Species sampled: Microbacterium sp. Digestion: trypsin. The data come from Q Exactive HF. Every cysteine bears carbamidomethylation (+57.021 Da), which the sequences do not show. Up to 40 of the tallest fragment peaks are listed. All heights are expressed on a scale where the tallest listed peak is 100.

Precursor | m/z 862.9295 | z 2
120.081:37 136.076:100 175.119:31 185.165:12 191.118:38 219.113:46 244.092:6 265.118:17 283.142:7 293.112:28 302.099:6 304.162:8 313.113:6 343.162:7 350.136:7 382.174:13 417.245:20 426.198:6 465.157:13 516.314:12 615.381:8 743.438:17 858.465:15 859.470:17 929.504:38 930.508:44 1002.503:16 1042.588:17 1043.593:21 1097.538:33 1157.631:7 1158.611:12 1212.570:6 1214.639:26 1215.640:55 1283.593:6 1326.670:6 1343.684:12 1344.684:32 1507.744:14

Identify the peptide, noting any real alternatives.
AFYEGDIADQVVLER
Confidence in the match: 0.99

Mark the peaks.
[(120.081, "imm. F"), (136.076, "imm. Y"), (175.119, "y(1)"), (191.118, "a(2)"), (219.113, "b(2)"), (244.092, "internal-DQ"), (265.118, "internal-YE-28"), (293.112, "internal-YE"), (302.099, "internal-EGD"), (304.162, "y(2)"), (343.162, "internal-DQV"), (350.136, "internal-YEG"), (382.174, "b(3)"), (417.245, "y(3)"), (465.157, "internal-YEGD"), (516.314, "y(4)"), (615.381, "y(5)"), (743.438, "y(6)"), (858.465, "y(7)"), (929.504, "y(8)"), (930.508, "y(8) M+1"), (1042.588, "y(9)"), (1043.593, "y(9) M+1"), (1214.639, "y(11)"), (1343.684, "y(12)")]

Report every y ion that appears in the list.
y1, y2, y3, y4, y5, y6, y7, y8, y9, y11 and y12.

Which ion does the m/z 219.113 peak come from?
m/z 219.113 is assigned as b(2), that is, the first 2 residues (AF), charge 1+.

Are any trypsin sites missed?
It has none.

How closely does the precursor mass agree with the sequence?
The computed m/z is 862.9281; the error is therefore +1.6 ppm.